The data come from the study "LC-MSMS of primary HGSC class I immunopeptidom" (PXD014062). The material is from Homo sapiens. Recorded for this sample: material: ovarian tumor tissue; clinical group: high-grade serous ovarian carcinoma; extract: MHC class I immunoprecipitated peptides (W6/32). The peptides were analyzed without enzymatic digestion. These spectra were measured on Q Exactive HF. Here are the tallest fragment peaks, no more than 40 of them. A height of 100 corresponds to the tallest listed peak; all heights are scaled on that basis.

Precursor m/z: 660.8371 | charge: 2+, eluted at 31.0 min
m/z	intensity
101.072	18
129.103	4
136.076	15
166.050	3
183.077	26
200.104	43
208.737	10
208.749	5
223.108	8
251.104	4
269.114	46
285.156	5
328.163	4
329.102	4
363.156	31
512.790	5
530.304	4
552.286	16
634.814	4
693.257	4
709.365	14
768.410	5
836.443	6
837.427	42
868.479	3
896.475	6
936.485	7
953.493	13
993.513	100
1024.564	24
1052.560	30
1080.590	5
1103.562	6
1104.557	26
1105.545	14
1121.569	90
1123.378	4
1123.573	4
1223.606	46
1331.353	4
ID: AQQGVQRQGVSY
ID confidence: 99%
Alternative assignments: n/a
Modified residues: none; Elemental formula: C55H89N19O19; Precursor mass error: +1.1 ppm; Cleavages seen: 9 of 11; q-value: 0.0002; Source protein: Mitotic interactor and substrate of PLK1 (MISP, Q8IVT2); Residues: 57-68; Residues whose order the peaks leave open: A1-Q2, S11-Y12
Ion assignments: imm(Q) = 101.072; imm(Y) = 136.076; b2-NH3 = 183.077; b2 = 200.104; y2-H2O = 251.104; y2 = 269.114; int QGV = 285.156; b3 = 328.163; y10-H2O++ = 552.286; y6 = 709.365; b7 = 768.410; y7 = 837.427; a8 = 868.479; b8 = 896.475; y8 = 936.485; b9 = 953.493; y9 = 993.513; a10 = 1024.564; b10 = 1052.560; y10-H2O = 1103.562; y10 = 1121.569